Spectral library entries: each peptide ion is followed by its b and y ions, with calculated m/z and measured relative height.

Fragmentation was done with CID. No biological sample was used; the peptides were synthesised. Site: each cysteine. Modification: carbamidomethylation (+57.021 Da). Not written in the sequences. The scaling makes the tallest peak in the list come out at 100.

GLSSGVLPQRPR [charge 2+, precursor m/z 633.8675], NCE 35
  258.145 -- 6 [b3]
  272.172 -- 35 [y2]
  345.177 -- 3 [b4]
  383.738 -- 32 [y6(2+)]
  402.198 -- 6 [b5]
  428.273 -- 7 [y3]
  433.272 -- 7 [y7(2+)]
  461.783 -- 23 [y8(2+)]
  498.285 -- 6 [b10(2+)]
  501.267 -- 17 [b6]
  505.299 -- 27 [y9(2+)]
  546.812 -- 3 [b11(2+)]
  548.815 -- 37 [y10(2+)]
  556.331 -- 12 [y4]
  605.357 -- 14 [y11(2+)]
  614.351 -- 16 [b7]
  653.384 -- 100 [y5]
  711.404 -- 2 [b8]
  766.468 -- 35 [y6]
  839.462 -- 4 [b9]
  865.537 -- 7 [y7]
  922.558 -- 9 [y8]
  995.563 -- 40 [b10]
  1009.590 -- 3 [y9]
  1092.616 -- 10 [b11]
  1096.622 -- 4 [y10]

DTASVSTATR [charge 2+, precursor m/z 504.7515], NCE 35
  175.119 -- 11 [y1]
  217.082 -- 6 [b2]
  268.145 -- 1 [y5(2+)]
  276.167 -- 7 [y2]
  288.119 -- 17 [b3]
  347.204 -- 10 [y3]
  361.196 -- 2 [y7(2+)]
  375.151 -- 28 [b4]
  396.714 -- 6 [y8(2+)]
  447.238 -- 12 [y9(2+)]
  448.251 -- 18 [y4]
  474.219 -- 46 [b5]
  535.283 -- 97 [y5]
  561.251 -- 13 [b6]
  634.352 -- 51 [y6]
  662.299 -- 6 [b7]
  721.384 -- 100 [y7]
  733.336 -- 3 [b8]
  792.421 -- 17 [y8]
  834.384 -- 4 [b9]

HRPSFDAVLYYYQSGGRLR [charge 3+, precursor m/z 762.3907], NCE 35
  251.166 -- 1 [y4(2+)]
  279.677 -- 1 [y5(2+)]
  288.203 -- 3 [y2]
  294.167 -- 14 [b2]
  313.164 -- 1 [b5(2+)]
  323.193 -- 3 [y6(2+)]
  370.677 -- 3 [b6(2+)]
  387.222 -- 4 [y7(2+)]
  391.220 -- 1 [b3]
  406.196 -- 12 [b7(2+)]
  444.304 -- 3 [y3]
  455.730 -- 22 [b8(2+)]
  468.754 -- 5 [y8(2+)]
  478.252 -- 2 [b4]
  501.326 -- 4 [y4]
  512.272 -- 23 [b9(2+)]
  550.286 -- 9 [y9(2+)]
  558.347 -- 7 [y5]
  593.804 -- 17 [b10(2+)]
  625.320 -- 7 [b5]
  631.817 -- 13 [y10(2+)]
  645.379 -- 12 [y6]
  675.336 -- 19 [b11(2+)]
  688.359 -- 13 [y11(2+)]
  740.347 -- 100 [b6]
  756.867 -- 5 [b12(2+)]
  773.412 -- 39 [y13(2+)]
  773.438 -- 39 [y7]
  811.385 -- 18 [b7]
  830.926 -- 11 [y14(2+)]
  864.412 -- 8 [b14(2+)]
  904.460 -- 8 [y15(2+)]
  910.453 -- 15 [b8]
  921.434 -- 8 [b16(2+)]
  936.501 -- 12 [y8]
  947.976 -- 5 [y16(2+)]
  999.484 -- 25 [b17(2+)]
  1023.537 -- 16 [b9]
  1056.026 -- 24 [b18(2+)]
  1074.553 -- 1 [y18(2+)]
  1099.564 -- 7 [y9]
  1186.600 -- 9 [b10]
  1262.628 -- 4 [y10]
  1349.664 -- 5 [b11]
  1375.712 -- 2 [y11]
  1474.780 -- 1 [y12]
  1512.727 -- 2 [b12]
  1545.817 -- 1 [y13]

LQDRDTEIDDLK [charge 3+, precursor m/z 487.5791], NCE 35
  147.113 -- 3 [y1]
  242.150 -- 25 [b2]
  257.143 -- 1 [b4(2+)]
  260.197 -- 71 [y2]
  302.171 -- 5 [y5(2+)]
  314.656 -- 5 [b5(2+)]
  357.177 -- 4 [b3]
  365.180 -- 7 [b6(2+)]
  366.692 -- 1 [y6(2+)]
  375.224 -- 7 [y3]
  417.216 -- 2 [y7(2+)]
  429.701 -- 21 [b7(2+)]
  474.730 -- 1 [y8(2+)]
  490.251 -- 1 [y4]
  513.278 -- 1 [b4]
  543.757 -- 11 [b9(2+)]
  552.780 -- 8 [y9(2+)]
  601.270 -- 66 [b10(2+)]
  603.335 -- 41 [y5]
  610.294 -- 100 [y10(2+)]
  628.305 -- 5 [b5]
  657.812 -- 2 [b11(2+)]
  674.323 -- 58 [y11(2+)]
  729.353 -- 6 [b6]
  732.377 -- 11 [y6]
  833.425 -- 3 [y7]
  858.395 -- 20 [b7]
  948.452 -- 1 [y8]
  971.479 -- 1 [b8]
  1086.506 -- 1 [b9]
  1201.533 -- 1 [b10]

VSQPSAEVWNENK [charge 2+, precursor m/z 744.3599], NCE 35
  261.156 -- 2 [y2]
  315.166 -- 2 [b3]
  390.198 -- 2 [y3]
  395.198 -- 1 [y6(2+)]
  412.219 -- 1 [b4]
  495.238 -- 1 [y8(2+)]
  499.251 -- 1 [b5]
  504.241 -- 9 [y4]
  538.754 -- 1 [y9(2+)]
  570.288 -- 3 [b6]
  587.280 -- 17 [y10(2+)]
  651.310 -- 22 [y11(2+)]
  690.321 -- 19 [y5]
  694.826 -- 6 [y12(2+)]
  699.331 -- 6 [b7]
  789.389 -- 11 [y6]
  798.399 -- 9 [b8]
  918.432 -- 10 [y7]
  984.479 -- 5 [b9]
  989.469 -- 5 [y8]
  1076.501 -- 4 [y9]
  1098.521 -- 2 [b10]
  1173.553 -- 100 [y10]
  1227.564 -- 3 [b11]
  1301.612 -- 1 [y11]
  1341.607 -- 1 [b12]
  1388.644 -- 1 [y12]